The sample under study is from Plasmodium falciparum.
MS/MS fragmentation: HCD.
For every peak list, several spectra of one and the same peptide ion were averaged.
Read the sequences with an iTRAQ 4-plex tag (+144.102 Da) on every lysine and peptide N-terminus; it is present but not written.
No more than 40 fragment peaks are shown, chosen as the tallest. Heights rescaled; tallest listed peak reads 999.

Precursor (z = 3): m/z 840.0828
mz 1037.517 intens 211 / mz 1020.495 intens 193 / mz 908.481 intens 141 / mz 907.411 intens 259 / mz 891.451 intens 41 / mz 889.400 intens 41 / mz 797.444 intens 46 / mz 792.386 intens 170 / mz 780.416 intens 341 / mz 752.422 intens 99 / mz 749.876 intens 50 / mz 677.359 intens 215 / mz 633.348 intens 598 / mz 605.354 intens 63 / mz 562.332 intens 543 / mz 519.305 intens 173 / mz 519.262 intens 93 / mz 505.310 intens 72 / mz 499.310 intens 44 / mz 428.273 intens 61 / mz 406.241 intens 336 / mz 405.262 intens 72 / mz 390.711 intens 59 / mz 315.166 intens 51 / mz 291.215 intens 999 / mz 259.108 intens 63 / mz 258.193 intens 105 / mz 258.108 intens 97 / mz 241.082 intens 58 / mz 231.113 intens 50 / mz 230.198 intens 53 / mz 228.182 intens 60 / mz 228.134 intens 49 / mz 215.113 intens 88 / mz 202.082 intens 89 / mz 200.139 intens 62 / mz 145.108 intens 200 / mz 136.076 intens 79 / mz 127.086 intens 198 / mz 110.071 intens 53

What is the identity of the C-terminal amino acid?
K, lysine.

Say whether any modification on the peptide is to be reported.
The answer is no.

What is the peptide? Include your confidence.
IFNNFQEFSNLLDDDGVDK 99%

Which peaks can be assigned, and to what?
145.108 is whole tag; 200.139 is internal-NL-CO; 202.082 is internal-SN; 228.134 is internal-NL; 230.198 is a1; 258.108 is internal-QE; 258.193 is b1; 291.215 is y1; 315.166 is internal-SNL; 405.262 is b2; 406.241 is y2; 505.310 is y3; 519.305 is b3; 562.332 is y4; 605.354 is a4; 633.348 is b4; 677.359 is y5; 752.422 is a5; 780.416 is b5; 792.386 is y6; 889.400 is y7-H2O; 891.451 is b6-NH3; 907.411 is y7; 908.481 is b6; 1020.495 is y8; 1037.517 is b7